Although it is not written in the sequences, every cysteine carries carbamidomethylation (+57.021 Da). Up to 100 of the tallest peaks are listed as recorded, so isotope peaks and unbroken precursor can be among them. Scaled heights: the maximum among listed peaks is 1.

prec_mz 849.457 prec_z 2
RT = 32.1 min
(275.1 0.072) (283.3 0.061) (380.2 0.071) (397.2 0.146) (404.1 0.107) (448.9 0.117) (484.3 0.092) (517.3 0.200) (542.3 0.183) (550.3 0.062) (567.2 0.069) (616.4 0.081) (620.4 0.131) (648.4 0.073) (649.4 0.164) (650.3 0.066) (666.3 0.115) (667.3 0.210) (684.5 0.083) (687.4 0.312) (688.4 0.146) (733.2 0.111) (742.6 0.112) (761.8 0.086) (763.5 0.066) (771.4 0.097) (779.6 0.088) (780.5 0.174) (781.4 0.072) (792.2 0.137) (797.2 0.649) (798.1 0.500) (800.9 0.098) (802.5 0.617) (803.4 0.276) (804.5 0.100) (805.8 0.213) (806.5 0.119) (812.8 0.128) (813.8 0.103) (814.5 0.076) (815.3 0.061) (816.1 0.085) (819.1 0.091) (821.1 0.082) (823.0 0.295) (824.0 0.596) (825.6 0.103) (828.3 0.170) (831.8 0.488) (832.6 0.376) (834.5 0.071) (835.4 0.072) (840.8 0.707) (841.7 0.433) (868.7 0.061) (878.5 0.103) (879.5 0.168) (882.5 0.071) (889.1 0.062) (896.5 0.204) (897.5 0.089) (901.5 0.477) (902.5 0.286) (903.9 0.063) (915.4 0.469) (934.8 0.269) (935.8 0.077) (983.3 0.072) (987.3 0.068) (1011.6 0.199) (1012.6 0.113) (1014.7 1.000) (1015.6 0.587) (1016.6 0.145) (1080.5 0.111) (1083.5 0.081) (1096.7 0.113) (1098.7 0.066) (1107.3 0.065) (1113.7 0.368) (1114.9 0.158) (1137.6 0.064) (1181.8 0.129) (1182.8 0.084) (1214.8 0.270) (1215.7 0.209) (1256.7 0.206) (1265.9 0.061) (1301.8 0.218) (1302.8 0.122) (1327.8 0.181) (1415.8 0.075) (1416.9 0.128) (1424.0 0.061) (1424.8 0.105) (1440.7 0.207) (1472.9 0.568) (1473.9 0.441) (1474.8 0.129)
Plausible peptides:
  PQGNSTVLVDAVLEGAK	0.99
Modified residues: none; Chemical formula: C73H124N20O26; Calculated monoisotopic mass: 1696.8996 Da; Explained intensity: 51%; Precursor neutral mass: 1696.899 Da; Stretches of unproven order: P1-Q2, G15-K17
Marked peaks: y4 (404.1); y5 (517.3); y6 (616.4); y7 (687.4); y8 (802.5); y9 (901.5); y10 (1014.7); y11 (1113.7); y12 (1214.8); y13 (1301.8); y14 (1415.8); y15 (1472.9); b3 (283.3); b4 (397.2); b5 (484.3); b7 (684.5); b9 (896.5); b10 (1011.6); b12 (1181.8); b14 (1424.0); y11-NH3 (1096.7); b4-NH3 (380.2); b6-H2O (567.2); b7-H2O (666.3); b7-NH3 (667.3); b8-NH3 (780.5); b9-H2O (878.5); b9-NH3 (879.5); precursor-H2O^2 (840.8); y7 isotope (688.4); b8-NH3 isotope (781.4); y8 isotope (803.4); b9 isotope (897.5); y9 isotope (902.5); b10 isotope (1012.6); y10 isotope (1015.6); y11 isotope (1114.9); b12 isotope (1182.8); y12 isotope (1215.7); y13 isotope (1302.8); y15 isotope (1473.9)

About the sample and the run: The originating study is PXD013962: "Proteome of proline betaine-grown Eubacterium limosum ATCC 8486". Source organism: Eubacterium limosum. Sample conditions: strain: ATCC 8486; material: cells; medium: defined medium with 50 mM proline betaine; treatment: growth substrate proline betaine. Protein digestion was performed with trypsin. MS used: Orbitrap Fusion. Fragment m/z values are accurate only to about 0.5.